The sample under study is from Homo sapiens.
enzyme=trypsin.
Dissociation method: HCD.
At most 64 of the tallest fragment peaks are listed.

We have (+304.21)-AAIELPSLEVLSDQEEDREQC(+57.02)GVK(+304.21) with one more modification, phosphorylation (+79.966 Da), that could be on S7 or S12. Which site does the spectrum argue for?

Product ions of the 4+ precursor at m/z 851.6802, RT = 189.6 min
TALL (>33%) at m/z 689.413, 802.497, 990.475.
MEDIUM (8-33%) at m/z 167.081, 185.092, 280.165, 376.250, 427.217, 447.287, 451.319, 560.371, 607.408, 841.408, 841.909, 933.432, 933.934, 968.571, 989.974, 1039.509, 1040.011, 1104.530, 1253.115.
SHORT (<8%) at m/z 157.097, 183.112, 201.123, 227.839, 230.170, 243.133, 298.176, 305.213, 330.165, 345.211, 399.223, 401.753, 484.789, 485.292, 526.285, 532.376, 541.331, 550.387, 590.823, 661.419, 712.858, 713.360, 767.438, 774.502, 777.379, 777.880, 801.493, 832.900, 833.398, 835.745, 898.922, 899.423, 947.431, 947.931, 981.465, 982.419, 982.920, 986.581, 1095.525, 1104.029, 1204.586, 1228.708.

S12 is the modified position, so the peptide reads (+304.21)-AAIELPSLEVLS(+79.97)DQEEDREQC(+57.02)GVK(+304.21). Placement on S12 fits y13(2+) at 982.419, b7 at 986.581 and b9 at 1228.708; placement on S7 does not.

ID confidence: high, 99%
Interpreted peaks: 157.097 int(GV); 167.081 int(PS-H2O); 183.112 int(SL-H2O); 185.092 int(PS); 201.123 int(SL); 243.133 int(IE); 280.165 int(LPS-H2O); 298.176 int(LPS); 305.213 whole tag; 330.165 int(SLE); 376.250 b1; 427.217 int(ELPS); 447.287 b2; 451.319 y1; 526.285 int(PSLEV); 532.376 a3; 550.387 y2; 560.371 b3; 590.823 y7(2+); 607.408 y3; 661.419 a4; 689.413 b4; 712.858 y9(2+); 713.360 y9(2+)+i; 767.438 y4; 774.502 a5; 777.379 y10(2+); 777.880 y10(2+)+i; 802.497 b5; 832.900 y11-NH3(2+); 833.398 y11-NH3(2+)+i; 841.408 y11(2+); 841.909 y11(2+)+i; 898.922 y12(2+); 899.423 y12(2+)+i; 933.432 y13-H3PO4(2+); 933.934 y13-H3PO4(2+)+i; 968.571 b7-H2O; 982.419 y13(2+); 982.920 y13(2+)+i; 986.581 b7; 989.974 y14-H3PO4(2+); 990.475 y14-H3PO4(2+)+i; 1039.509 y15-H3PO4(2+); 1040.011 y15-H3PO4(2+)+i; 1104.029 y16-H3PO4(2+); 1104.530 y16-H3PO4(2+)+i; 1228.708 b9